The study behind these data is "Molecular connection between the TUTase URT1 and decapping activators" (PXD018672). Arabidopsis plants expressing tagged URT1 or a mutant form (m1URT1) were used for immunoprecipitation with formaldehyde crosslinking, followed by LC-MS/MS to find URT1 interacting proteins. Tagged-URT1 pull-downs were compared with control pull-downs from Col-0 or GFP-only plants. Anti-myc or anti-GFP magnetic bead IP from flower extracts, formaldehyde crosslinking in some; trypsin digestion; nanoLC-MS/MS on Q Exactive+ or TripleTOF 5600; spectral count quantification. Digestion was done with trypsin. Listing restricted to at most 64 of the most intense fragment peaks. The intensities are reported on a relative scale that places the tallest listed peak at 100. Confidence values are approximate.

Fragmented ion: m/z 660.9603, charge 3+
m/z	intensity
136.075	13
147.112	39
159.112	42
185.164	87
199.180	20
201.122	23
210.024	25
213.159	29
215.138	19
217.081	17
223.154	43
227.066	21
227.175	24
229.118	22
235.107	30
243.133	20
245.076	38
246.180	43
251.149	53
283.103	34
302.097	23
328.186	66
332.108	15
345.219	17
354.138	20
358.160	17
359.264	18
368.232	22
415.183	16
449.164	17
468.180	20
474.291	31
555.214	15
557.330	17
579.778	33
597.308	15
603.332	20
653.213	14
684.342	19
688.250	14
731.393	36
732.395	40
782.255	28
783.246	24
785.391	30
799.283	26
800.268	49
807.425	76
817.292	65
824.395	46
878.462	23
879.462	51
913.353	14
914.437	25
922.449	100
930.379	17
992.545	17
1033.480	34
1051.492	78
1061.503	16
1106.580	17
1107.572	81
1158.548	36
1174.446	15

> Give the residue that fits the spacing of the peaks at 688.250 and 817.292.
The gap equals 129.042 and corresponds to glutamate (E), which has a residue mass of 129.043.

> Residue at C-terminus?
Lysine, written K.

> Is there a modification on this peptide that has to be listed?
No.

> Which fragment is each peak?
147.112 y1 | 246.180 y2 | 359.264 y3 | 474.291 y4 | 603.332 y5 | 807.425 y7 | 922.449 y8 | 1051.492 y9 | 688.250 b7 | 817.292 b8 | 930.379 b9 | 1174.446 b11 | 1033.480 y9-H2O | 283.103 b3-H2O | 354.138 b4-H2O | 468.180 b5-H2O | 555.214 b6-H2O | 799.283 b8-H2O | 800.268 b8-NH3 | 913.353 b9-NH3 | 302.097 int(GED) | 328.186 int(DIV) | 332.108 int(SDE) | 358.160 int(DEI) | 415.183 int(GEDI) | 449.164 int(EDFG)

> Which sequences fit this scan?
EGNANSDEIEDFGEDIVK 99%